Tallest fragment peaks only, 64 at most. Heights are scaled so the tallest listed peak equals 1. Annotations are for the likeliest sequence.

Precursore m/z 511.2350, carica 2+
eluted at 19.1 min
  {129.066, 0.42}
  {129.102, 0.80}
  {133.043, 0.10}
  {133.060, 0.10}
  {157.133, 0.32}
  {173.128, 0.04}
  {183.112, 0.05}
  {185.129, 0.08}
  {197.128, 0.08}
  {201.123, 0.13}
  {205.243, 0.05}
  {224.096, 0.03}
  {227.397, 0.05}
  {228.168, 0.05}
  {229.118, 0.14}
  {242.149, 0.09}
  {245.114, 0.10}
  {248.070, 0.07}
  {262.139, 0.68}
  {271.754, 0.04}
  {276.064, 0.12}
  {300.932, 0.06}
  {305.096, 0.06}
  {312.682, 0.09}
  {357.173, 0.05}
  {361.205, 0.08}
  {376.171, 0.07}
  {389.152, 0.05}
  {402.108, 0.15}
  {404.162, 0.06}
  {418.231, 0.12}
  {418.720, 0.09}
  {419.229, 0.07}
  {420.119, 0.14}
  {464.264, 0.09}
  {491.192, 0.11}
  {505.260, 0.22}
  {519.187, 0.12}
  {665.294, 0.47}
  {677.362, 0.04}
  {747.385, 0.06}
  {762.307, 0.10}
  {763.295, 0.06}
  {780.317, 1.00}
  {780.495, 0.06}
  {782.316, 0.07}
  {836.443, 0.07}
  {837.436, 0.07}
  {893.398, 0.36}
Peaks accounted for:
y2: 262.139
y3: 361.205
y4: 418.231
y5: 505.260
y6: 665.294
y7: 780.317
y8: 893.398
b2: 129.066
b3: 242.149
b4: 357.173
y2-NH3: 245.114
y7-H2O: 762.307
y7-NH3: 763.295
AL-CO internal: 157.133
AL internal: 185.129
LD-CO internal: 201.123
VK internal: 228.168
LD internal: 229.118
C[+57.0215]S internal: 248.070
DC[+57.0215] internal: 276.064
C[+57.0215]SGV internal: 404.162
DC[+57.0215]SG internal: 420.119
imm C(cam): 133.043
Putative peptide: GALDC[+57.0215]SGVKD
Confidence: 0.99
PTMs: carbamidomethylation on C5; Calculated monoisotopic mass: 1020.4546 Da; Mass error: +0.8 ppm; Backbone bonds with an ion: 7 of 9; From protein: Small ribosomal subunit protein uS12 (rpsL, P0A7S5); Position in protein: 100-109; Organism: Escherichia coli; Observed mass: 1020.455 Da; Specificity: one end was not made by the enzyme

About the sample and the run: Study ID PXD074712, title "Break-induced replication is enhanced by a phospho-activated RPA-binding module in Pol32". Species listed for the study: Escherichia coli and Saccharomyces cerevisiae. Proteins were cut into peptides with trypsin. These are HCD spectra acquired on Orbitrap Exploris 480.